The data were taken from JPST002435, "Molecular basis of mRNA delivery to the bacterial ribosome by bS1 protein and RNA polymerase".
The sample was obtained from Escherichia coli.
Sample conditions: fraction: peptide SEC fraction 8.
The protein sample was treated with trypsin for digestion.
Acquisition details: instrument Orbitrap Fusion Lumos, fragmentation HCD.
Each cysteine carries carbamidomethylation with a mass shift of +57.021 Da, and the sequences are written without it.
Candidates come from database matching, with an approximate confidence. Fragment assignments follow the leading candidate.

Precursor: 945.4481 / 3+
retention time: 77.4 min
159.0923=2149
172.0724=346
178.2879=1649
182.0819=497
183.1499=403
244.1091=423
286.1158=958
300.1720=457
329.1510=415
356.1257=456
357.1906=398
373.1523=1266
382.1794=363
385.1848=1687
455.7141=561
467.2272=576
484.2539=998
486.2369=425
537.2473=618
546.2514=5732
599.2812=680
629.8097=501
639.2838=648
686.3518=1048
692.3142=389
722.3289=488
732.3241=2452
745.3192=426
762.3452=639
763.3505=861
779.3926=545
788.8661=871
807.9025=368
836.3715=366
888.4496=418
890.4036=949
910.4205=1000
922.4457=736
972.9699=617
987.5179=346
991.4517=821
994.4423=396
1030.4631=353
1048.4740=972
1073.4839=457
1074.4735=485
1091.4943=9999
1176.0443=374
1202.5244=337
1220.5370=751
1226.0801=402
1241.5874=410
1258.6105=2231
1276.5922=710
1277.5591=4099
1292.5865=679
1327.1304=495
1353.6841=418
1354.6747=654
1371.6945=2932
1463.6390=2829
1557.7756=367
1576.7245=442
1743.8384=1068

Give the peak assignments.
182.0819 [y1+ +Y] | 329.1510 [y2+ +F] | 537.2473 [y4+ +HA] | 722.3289 [y6+ +GQ] | 836.3715 [y7+ +N] | 994.4423 [y9+ +GT] | 1091.4943 [y10+ +P] | 546.2514 [y10++] | 1220.5370 [y11+ +E] | 1277.5591 [y12+ +G] | 639.2838 [y12++] | 1463.6390 [y13+ +W] | 732.3241 [y13++] | 1576.7245 [y14+ +I] | 788.8661 [y14++] | 922.4457 [y17++ +GPI] | 972.9699 [y18++ +T] | 1176.0443 [y21++ +DYQ] | 172.0724 [b2+ +NG] | 286.1158 [b3+ +N] | 385.1848 [b4+ +V] | 484.2539 [b5+ +V] | 599.2812 [b6+ +D] | 762.3452 [b7+ +Y] | 890.4036 [b8+ +Q] | 991.4517 [b9+ +T] | 1048.4740 [b10+ +G] | 1258.6105 [b12+ +PI] | 1371.6945 [b13+ +I] | 1557.7756 [b14+ +W] | 1743.8384 [b16+ +GE] | 1327.1304 [b25++] | 382.1794 [y3-H2O+] | 1073.4839 [y10-H2O+] | 1074.4735 [y10-NH3+] | 1202.5244 [y11-H2O+] | 467.2272 [b5-NH3+] | 745.3192 [b7-NH3+] | 1030.4631 [b10-H2O+] | 1241.5874 [b12-NH3+] | 1353.6841 [b13-H2O+] | 1354.6747 [b13-NH3+] | 357.1906 [a4+] | 244.1091 [internal-WG] | 300.1720 [internal-IW] | 373.1523 [internal-WGE] | 486.2369 [internal-IWGE] | 159.0923 [immonium W]

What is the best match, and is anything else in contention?
NGNVVDYQTGPIIWGEPGTNGQHAFY, probability 99%

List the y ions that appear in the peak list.
y1, y2, y4, y6, y7, y9, y10, y11, y12, y13, y14, y17, y18 and y21.

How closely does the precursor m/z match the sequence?
Using the theoretical m/z of 945.4438, one obtains an error of +4.5 ppm.

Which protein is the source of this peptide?
Glucose-6-phosphate isomerase (pgi, P0A6T2), residues 364 to 389.